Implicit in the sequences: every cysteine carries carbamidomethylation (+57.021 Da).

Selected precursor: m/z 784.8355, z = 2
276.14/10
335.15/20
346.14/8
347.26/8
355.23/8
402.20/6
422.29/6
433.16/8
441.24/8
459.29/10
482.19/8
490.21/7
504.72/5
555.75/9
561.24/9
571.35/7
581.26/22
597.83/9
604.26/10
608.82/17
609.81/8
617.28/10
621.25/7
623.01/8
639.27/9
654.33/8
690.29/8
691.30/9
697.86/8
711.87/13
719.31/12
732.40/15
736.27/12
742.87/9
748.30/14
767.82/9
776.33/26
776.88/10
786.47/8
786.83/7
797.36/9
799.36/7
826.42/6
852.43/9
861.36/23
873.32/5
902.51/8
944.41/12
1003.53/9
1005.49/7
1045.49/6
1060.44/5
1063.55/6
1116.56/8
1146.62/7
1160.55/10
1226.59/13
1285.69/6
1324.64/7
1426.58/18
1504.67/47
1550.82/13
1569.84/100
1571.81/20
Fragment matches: 335.15 y2 +CR, 482.19 y3 +M[Oxidation], 748.30 y5 +EH, 861.36 y6 +L, 504.72 y7^2 +F, 1426.58 y11, 561.24 b6, 1045.49 y8-CH4SO, 639.27 y10-H2O^2, 690.29 b7-H2O, 776.33 precursor-NH3^2
Shortlist:
- AAMADTFLEHM[Oxidation]CR [99%]
Molecular formula: C64H101N19O21S3
Error: -1.1 ppm
Bonds covered: 6 of 12
Precursor neutral mass: 1567.656 Da
Order not shown by the fragments: M3-T6, E9-H10, C12-R13

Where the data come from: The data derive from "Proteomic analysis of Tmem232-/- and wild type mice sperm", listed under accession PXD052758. The sample originates from Mus musculus. Conditions of this sample: material: sperm from caudal epididymis; time: 8 weeks old; multiplexed genotypes: Tmem232 knockout and wild type. Proteins were digested with trypsin. Instrument used: timsTOF Pro. Note that fragments of known charge are reported as if singly charged.